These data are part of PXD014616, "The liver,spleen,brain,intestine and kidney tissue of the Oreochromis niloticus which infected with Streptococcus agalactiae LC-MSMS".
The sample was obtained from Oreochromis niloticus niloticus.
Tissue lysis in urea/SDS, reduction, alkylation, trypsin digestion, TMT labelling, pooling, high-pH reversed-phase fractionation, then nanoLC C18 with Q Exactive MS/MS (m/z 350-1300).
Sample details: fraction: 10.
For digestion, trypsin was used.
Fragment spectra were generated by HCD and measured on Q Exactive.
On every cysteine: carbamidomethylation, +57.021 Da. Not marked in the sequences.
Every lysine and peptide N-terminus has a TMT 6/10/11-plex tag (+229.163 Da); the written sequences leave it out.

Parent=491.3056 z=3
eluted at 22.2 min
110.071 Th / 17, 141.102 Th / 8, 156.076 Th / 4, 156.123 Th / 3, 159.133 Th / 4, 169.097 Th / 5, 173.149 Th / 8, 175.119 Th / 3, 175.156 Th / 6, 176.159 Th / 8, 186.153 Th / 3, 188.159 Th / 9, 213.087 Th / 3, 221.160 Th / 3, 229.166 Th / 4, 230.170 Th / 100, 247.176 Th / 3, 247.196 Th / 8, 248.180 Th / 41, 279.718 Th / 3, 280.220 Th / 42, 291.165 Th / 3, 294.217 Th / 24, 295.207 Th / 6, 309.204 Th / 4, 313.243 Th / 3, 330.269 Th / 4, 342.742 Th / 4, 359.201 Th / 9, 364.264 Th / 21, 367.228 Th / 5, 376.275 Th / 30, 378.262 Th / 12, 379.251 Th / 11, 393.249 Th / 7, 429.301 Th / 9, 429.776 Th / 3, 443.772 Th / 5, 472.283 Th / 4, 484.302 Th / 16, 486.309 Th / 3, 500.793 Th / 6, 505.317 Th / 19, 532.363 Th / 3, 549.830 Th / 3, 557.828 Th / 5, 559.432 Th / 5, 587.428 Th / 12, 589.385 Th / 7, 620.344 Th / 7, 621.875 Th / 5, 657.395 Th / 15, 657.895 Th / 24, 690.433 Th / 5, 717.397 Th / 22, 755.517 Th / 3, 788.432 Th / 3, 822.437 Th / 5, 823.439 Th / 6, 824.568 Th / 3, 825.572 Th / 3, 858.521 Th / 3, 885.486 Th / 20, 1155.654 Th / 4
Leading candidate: KPAPDEK - 0.99
Elemental formula: C58[13C]12H117N12[15N]3O18
Error: -4.4 ppm
Matched intensity: 44%
Bonds covered: 6 of 6
Protein match: Glutathione S-transferase (gstA, A8WE65)
Position in protein: 201-207
Protein's organism: Oreochromis niloticus
Ion assignments: 230.170 is tag ion, 294.217 is b1(2+), 342.742 is b2(2+), 359.201 is y4(2+), 376.275 is y1, 378.262 is b3(2+), 484.302 is b5(2+), 505.317 is y2, 559.432 is a1, 587.428 is b1, 620.344 is y3, 717.397 is y4, 755.517 is b3, 788.432 is y5, 885.486 is y6